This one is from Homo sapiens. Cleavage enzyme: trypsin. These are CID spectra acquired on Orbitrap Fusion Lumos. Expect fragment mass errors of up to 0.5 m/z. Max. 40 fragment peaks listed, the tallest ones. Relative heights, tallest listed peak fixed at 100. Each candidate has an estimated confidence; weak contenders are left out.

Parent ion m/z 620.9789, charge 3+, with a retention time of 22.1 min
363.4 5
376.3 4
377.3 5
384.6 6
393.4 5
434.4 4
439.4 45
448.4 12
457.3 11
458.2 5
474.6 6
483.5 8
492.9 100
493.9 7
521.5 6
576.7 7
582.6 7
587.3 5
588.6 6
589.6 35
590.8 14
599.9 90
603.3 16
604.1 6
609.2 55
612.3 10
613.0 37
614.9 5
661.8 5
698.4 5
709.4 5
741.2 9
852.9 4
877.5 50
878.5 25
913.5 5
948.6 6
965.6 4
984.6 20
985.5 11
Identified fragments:
- 363.4: y3 +STR
- 434.4: y4 +A
- 521.5: y5 +S
- 709.4: y7 +ST
- 877.5: y9 +PA
- 439.4: y9^2
- 948.6: y10 +A
- 582.6: y12^2 +SQ
- 698.4: b5
- 913.5: b7 +SQ
- 457.3: b7^2
- 984.6: b8 +A
- 492.9: b8^2
- 741.2: b14-18^2
- 878.5: y9 isotope
- 985.5: b8 isotope
Proposed peptide: [+229.1629]-GPEGQSQAPASTSASTR
Conf.: 0.99
Modified residues: a TMT 6/10/11-plex tag on the N-terminus | Elemental formula: C72[13C]4H126N23[15N]O30 | Precursor error: -1.5 ppm | Intensity explained: 47% | Cleavages seen: 7 of 16 | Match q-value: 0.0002 | Observed mass: 1859.915 Da | Order not shown by the fragments: G1-Q5, S6-Q7, P9-A10, S11-T12, S15-R17